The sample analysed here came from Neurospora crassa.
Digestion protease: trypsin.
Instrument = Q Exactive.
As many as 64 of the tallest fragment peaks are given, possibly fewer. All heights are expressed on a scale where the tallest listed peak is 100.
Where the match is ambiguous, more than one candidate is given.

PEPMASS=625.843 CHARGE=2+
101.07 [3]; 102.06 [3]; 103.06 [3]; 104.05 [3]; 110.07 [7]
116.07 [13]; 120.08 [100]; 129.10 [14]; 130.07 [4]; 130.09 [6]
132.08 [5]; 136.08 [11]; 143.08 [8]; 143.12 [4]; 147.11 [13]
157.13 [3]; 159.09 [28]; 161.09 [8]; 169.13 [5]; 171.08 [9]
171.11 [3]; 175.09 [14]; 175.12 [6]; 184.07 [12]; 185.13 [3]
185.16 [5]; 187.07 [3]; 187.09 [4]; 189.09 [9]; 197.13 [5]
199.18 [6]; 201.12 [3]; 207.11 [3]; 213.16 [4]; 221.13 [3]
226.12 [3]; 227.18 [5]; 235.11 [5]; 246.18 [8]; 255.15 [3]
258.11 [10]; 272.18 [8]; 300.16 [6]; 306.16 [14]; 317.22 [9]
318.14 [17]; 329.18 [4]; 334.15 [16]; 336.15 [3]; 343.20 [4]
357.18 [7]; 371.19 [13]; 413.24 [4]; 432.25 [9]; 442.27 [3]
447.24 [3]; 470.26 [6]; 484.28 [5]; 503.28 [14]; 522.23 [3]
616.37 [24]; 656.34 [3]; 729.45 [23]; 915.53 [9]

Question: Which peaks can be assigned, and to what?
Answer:
* 147.11 = y1 +K
* 246.18 = y2 +V
* 317.22 = y3 +A
* 432.25 = y4 +D
* 503.28 = y5 +A
* 616.37 = y6 +I
* 729.45 = y7 +I
* 915.53 = y8 +W
* 189.09 = b2 +ST
* 336.15 = b3 +F
* 522.23 = b4 +W
* 129.10 = y1-18
* 130.09 = y1-17
* 171.08 = b2-18
* 318.14 = b3-18
* 161.09 = a2
* 143.12 = internal AV-28
* 157.13 = internal IA-28
* 171.11 = internal AV
* 185.13 = internal IA
* 187.07 = internal AD
* 199.18 = internal II-28
* 227.18 = internal II
* 258.11 = internal ADA
* 306.16 = internal FW-28
* 334.15 = internal FW
* 357.18 = internal ADAV
* 371.19 = internal IADA
* 413.24 = internal IIAD
* 447.24 = internal FWI
* 120.08 = imm(F)
* 159.09 = imm(W)

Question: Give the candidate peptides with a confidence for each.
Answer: STFWIIADAVK [high]